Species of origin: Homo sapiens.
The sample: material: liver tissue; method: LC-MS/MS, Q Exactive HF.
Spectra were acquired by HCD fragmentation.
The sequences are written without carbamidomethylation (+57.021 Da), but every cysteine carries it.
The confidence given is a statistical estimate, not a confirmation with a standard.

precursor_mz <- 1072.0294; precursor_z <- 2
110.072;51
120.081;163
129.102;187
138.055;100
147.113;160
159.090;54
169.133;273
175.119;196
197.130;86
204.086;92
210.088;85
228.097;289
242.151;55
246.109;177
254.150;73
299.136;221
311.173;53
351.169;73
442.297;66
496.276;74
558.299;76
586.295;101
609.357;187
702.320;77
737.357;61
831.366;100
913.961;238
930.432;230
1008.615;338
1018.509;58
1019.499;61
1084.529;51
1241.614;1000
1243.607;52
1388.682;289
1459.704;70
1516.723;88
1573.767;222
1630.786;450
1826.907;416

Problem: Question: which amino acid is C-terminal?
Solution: The residue is aspartate (D).

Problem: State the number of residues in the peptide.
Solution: 21 residues long.

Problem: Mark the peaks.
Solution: 702.320 [y(5)]; 831.366 [y(6)]; 930.432 [y(7)]; 1241.614 [y(10)]; 1388.682 [y(11)]; 1573.767 [y(14)]; 1630.786 [y(15)]; 1826.907 [y(17)]; 913.961 [y(17)²⁺]; 246.109 [b(3)]; 228.097 [b(3)-H2O]; 299.136 [b(4)-H2O]; 737.357 [b(10)-H2O]; 169.133 [int PV-CO]; 197.130 [int PV]; 254.150 [int PVG]; 311.173 [int PVGG]; 120.081 [immonium F]; 159.090 [immonium W]

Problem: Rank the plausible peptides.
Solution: GSTAPVGGGAFPTIVEREPWD
Assignment confidence: confident, 99%
Not ruled out: nothing close

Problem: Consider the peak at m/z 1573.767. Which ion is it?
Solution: m/z 1573.767 is y(14): the last 14 residues (GGAFPTIVEREPWD), charge 1+.

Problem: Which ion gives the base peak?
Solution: m/z 1241.614 is labelled y(10), which refers to the last 10 residues (PTIVEREPWD), charge 1+.

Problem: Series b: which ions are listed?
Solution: b3.